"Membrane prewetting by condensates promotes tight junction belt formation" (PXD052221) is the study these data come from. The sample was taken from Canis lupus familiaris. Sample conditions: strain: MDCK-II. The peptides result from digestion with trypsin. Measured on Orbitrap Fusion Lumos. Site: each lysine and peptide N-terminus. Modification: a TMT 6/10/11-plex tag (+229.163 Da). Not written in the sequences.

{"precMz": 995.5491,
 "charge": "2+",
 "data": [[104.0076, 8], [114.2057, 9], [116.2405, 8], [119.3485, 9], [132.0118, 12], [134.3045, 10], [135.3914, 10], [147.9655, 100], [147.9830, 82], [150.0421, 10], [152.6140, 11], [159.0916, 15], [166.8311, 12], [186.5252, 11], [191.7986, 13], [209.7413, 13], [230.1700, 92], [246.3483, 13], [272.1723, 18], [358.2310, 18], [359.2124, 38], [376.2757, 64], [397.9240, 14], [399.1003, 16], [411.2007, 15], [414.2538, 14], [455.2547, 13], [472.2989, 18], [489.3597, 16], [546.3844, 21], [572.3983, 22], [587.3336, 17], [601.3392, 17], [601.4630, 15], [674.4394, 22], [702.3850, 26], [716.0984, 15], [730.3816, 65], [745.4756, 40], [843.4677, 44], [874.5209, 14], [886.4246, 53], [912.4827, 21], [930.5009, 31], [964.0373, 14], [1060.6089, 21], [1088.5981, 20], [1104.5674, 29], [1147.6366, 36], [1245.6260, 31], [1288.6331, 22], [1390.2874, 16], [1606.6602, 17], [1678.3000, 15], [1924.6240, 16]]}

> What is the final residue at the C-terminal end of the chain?
K = lysine.

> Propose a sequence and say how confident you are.
ELEELSWEAQGIK (99%)

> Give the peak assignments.
159.09 immonium W
230.17 tag ion
359.21 b1
376.28 y1
472.30 b2
489.36 y2
546.38 y3
601.34 b3
674.44 y4
702.39 a4
730.38 b4
745.48 y5
843.47 b5
874.52 y6
912.48 b6-H2O
930.50 b6
1060.61 y7
1147.64 y8
1245.63 b8

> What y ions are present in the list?
y1, y2, y3, y4, y5, y6, y7 and y8.

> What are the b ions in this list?
b1, b2, b3, b4, b5, b6 and b8.

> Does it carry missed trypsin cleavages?
No missed sites.